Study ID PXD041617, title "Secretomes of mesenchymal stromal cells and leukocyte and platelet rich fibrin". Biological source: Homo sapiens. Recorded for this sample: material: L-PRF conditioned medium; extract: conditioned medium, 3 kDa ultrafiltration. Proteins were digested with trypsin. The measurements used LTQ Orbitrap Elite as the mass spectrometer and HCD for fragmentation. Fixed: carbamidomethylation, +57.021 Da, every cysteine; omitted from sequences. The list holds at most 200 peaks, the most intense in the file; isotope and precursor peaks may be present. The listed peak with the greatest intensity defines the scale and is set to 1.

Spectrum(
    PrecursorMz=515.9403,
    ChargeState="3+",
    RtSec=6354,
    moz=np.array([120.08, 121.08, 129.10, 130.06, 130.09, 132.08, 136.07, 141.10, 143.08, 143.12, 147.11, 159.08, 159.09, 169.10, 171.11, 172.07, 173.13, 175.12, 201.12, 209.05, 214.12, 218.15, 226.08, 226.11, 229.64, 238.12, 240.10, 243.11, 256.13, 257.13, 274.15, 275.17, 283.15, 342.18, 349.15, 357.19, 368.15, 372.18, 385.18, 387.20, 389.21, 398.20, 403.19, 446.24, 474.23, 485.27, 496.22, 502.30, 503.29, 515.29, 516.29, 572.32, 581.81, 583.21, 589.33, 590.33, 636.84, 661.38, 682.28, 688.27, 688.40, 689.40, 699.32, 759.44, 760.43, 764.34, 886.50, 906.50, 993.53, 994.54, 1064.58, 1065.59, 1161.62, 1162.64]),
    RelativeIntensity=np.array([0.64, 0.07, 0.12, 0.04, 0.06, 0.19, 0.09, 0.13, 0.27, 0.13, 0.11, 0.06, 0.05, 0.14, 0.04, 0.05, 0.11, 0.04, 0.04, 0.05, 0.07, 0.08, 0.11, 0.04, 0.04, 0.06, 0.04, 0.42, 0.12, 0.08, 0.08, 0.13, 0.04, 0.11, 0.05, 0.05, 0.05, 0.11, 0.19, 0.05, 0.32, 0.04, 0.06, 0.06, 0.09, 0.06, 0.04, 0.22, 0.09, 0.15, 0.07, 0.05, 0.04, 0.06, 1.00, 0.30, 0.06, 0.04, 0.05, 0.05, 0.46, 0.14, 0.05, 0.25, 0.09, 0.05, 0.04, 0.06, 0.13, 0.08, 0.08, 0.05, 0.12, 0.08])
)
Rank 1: [+43.0058]-VNQPASFAVSLNGAK
Probability correct: 75%
Next best: nothing close
Peak labels:
F immonium: 120.08
F immonium 13C: 121.08
y1-H2O: 129.10
y1-NH3: 130.09
internal PA-CO: 141.10
b1: 143.08
internal AV-CO: 143.12
y1: 147.11
internal AS: 159.08
internal PA: 169.10
internal AV: 171.11
internal NG: 172.07
y2-NH3: 201.12
y2: 218.15
internal PAS-H2O: 238.12
b2-NH3: 240.10
internal NQ: 243.11
internal PAS: 256.13
b2: 257.13
y3: 275.17
a3: 357.19
b3-NH3: 368.15
y4-NH3: 372.18
b3: 385.18
y4: 389.21
internal PASF: 403.19
internal PASFA: 474.23
y5-NH3: 485.27
y5: 502.30
y12-H2O^2: 572.32
y6: 589.33
y6 13C: 590.33
y7: 688.40
y7 13C: 689.40
y8: 759.44
y9: 906.50
y10: 993.53
y10 13C: 994.54
y11: 1064.58
y11 13C: 1065.59
y12: 1161.62